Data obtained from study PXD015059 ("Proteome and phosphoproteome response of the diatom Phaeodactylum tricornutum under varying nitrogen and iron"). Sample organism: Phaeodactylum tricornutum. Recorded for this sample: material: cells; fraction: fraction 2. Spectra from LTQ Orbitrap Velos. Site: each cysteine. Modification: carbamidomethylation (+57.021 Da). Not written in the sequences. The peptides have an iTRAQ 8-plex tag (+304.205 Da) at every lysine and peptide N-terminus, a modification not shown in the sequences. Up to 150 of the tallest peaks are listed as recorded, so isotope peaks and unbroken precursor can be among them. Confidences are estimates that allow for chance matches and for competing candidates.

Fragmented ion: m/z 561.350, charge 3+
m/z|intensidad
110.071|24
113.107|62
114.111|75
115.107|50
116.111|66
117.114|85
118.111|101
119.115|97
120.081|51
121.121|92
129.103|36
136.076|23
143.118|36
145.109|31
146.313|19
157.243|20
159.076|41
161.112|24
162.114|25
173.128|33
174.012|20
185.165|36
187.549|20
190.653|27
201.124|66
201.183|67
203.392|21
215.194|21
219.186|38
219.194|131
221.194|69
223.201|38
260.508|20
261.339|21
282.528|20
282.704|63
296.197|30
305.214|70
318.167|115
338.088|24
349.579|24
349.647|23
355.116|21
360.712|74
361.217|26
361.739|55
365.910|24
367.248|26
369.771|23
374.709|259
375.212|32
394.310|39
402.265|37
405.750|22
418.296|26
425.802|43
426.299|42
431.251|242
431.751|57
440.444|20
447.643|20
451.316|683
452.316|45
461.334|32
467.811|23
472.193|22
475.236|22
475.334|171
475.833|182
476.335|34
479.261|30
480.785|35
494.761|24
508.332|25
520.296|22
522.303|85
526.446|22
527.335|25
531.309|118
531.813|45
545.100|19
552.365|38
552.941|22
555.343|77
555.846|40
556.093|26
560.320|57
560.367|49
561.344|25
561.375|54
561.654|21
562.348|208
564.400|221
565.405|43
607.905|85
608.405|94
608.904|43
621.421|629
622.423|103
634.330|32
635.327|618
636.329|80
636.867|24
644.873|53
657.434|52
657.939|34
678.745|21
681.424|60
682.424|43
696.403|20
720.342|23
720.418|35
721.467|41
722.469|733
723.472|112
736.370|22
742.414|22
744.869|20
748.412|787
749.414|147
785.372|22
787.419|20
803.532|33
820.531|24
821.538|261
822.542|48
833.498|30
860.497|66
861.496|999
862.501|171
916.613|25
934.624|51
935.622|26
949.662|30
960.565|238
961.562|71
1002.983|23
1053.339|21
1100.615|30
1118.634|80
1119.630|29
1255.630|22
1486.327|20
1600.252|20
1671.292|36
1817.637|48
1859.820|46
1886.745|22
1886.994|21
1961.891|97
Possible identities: {"SQDILVTGIK": "99%"}
Mods: only the fixed ones | Elemental formula: C61[13C]14H132N18[15N]2O22
Annotation:
- 861.50: b5
- 748.41: b4
- 722.47: y4
- 451.32: y1
- 621.42: y3
- 635.33: b3
- 821.54: y5
- 960.57: b6
- 564.40: y2
- 862.50: b5 13C
- 749.41: b4 13C
- 723.47: y4 13C
- 622.42: y3 13C
- 118.11: tag reporter
- 119.12: tag reporter
- 121.12: tag reporter
- 117.11: tag reporter
- 636.33: b3 13C
- 1118.63: b8
- 555.34: prec-H2O³⁺
- 114.11: tag reporter
- 961.56: b6 13C
- 305.21: cleaved tag
- 116.11: tag reporter
- 201.12: internal-VT
- 282.70: y2²⁺
- 113.11: tag reporter
- 361.74: y4²⁺
- 934.62: y6
- 115.11: tag reporter
- 822.54: y5 13C
- 452.32: y1 13C
- 565.41: y2 13C
- 159.08: internal-TG
- 402.27: y5-H2O²⁺
- 720.42: a4
- 173.13: internal-VT-CO
- 803.53: y5-H2O
- 833.50: a5
- 1100.62: b8-H2O
- 1119.63: b8 13C
- 935.62: y6 13C
- 561.34: prec³⁺
- 916.61: y6-H2O
- 467.81: y6²⁺
- 520.30: b2